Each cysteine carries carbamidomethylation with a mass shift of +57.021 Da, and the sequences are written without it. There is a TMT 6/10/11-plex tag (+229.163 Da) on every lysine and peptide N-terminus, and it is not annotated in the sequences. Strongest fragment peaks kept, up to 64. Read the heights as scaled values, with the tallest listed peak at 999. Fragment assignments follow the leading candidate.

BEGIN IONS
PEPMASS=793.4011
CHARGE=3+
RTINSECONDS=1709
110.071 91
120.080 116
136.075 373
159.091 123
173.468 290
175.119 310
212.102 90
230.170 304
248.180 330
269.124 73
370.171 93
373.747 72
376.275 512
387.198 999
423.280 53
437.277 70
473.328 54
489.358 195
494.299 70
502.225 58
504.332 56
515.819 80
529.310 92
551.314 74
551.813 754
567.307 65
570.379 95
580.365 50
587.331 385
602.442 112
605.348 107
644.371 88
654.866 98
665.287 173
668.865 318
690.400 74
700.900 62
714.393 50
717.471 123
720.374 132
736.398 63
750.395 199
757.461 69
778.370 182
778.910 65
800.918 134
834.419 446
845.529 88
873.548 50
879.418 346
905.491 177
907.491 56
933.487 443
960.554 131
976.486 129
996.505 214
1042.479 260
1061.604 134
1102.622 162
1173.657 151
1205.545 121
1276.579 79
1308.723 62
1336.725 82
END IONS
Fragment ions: immonium F 120.080; immonium Y 136.075; y1 175.119; intact tag 230.170; y3-NH3 370.171; y3 387.198; b5^2 437.277; b6^2 494.299; y4 502.225; b7^2 551.813; b8^2 587.331; b3-NH3 644.371; y5 665.287; b9^2 668.865; b10^2 750.395; b4-NH3 757.461; y6 778.370; b11^2 800.918; b5 873.548; y7 879.418; b14^2 996.505; y8 1042.479; b7 1102.622; b8 1173.657; y9 1205.545; y10 1276.579; a9 1308.723; b9 1336.725
Candidate sequences:
  RFQLVNDAYYTLYDPDR (99%)
Modified residues: only the fixed ones; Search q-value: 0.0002; From protein: J domain-containing protein (CTHT_0059270, G0SD81); Residues: 55-71; Taxon: Chaetomium thermophilum; Observed mass: 2377.181 Da; Order not fixed by the main ion series: R1-V5, P15-D16

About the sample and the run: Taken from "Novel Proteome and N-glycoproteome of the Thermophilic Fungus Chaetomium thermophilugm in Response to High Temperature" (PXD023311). Taxonomy: Thermochaetoides thermophila. Enzyme used for proteolysis: trypsin. Peptides were fragmented with HCD and the spectra were recorded on Q Exactive Plus.